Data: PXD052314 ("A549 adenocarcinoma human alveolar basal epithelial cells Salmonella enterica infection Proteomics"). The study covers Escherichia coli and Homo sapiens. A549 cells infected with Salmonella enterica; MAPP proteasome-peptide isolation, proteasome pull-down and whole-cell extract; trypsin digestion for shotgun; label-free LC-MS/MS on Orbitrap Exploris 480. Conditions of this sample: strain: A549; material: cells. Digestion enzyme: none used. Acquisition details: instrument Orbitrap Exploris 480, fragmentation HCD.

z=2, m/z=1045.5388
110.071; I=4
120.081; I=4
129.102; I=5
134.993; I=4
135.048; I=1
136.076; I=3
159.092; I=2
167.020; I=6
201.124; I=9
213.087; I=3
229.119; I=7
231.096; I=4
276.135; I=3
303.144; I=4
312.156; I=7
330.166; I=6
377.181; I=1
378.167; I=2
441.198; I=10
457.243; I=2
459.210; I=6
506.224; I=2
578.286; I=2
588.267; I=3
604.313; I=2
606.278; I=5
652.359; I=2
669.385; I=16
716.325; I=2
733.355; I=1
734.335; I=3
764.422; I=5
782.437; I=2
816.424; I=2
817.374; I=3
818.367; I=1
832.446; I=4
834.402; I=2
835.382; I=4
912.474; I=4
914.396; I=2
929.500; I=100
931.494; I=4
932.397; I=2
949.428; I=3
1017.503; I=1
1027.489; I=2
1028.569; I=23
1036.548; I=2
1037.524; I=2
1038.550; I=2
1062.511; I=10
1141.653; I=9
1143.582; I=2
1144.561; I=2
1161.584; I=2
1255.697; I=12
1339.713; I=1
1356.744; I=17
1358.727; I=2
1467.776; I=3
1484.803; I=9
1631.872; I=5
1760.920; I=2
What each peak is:
y2	303.14
y5	669.39
y6	832.45
y7	929.50
y8	1028.57
y9	1141.65
y10	1255.70
y11	1356.74
y12	1484.80
y13	1631.87
y14	1760.92
b2	229.12
b3	330.17
b4	459.21
b5	606.28
b6	734.34
b7	835.38
b8	949.43
b9	1062.51
b10	1161.58
y5-17	652.36
y7-17	912.47
y11-17	1339.71
y12-17	1467.78
b3-18	312.16
b4-18	441.20
b5-18	588.27
b6-18	716.33
b7-18	817.37
b8-17	932.40
b10-17	1144.56
a2	201.12
a5	578.29
int(TE-18)	213.09
int(TE)	231.10
int(FQ)	276.14
int(FQT)	377.18
int(TEF)	378.17
int(QTNL)	457.24
int(TEFQ)	506.22
int(PYPRIH)	764.42
imm(H)	110.07
imm(F)	120.08
imm(Y)	136.08
Candidates:
#1 DLTEFQTNLVPYPRIHF 0.99
PTMs: none; Elemental formula: C98H144N24O27; Calculated monoisotopic mass: 2089.0633 Da; Mass error: -0.1 ppm; Share of listed intensity explained: 87%; Bonds covered: 12 of 16; Order not shown by the fragments: D1-L2, P13-I15, H16-F17